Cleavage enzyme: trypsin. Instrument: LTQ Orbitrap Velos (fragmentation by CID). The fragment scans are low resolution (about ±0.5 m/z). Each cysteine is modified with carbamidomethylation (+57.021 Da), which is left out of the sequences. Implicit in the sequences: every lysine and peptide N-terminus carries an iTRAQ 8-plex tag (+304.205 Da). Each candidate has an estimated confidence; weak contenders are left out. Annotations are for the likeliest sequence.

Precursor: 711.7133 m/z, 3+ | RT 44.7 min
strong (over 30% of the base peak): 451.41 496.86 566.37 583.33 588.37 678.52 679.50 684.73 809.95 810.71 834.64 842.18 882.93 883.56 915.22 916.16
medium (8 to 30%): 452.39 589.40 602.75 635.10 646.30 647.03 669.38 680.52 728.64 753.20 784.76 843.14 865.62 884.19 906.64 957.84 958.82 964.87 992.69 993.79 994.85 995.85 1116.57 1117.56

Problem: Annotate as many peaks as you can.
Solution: 451.41 [y1 +K]; 566.37 [y2 +D]; 679.50 [y3 +L]; 865.62 [y5 +SV]; 992.69 [b6]; 496.86 [b6 2+]; 635.10 [b8 2+ +M[Oxidation]E]; 678.52 [b9 2+ +S]; 784.76 [b11 2+ +VL]; 842.18 [b12 2+ +D]; 669.38 [b9-H2O 2+]; 452.39 [y1 isotope]; 680.52 [y3 isotope]

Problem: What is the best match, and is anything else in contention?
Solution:
1. SLSREDM[Oxidation]ESVLDK	0.99

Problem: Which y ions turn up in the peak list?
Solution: y1, y2, y3 and y5.

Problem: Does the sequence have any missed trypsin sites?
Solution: The missed-cleavage count is 1, with no cut after R4.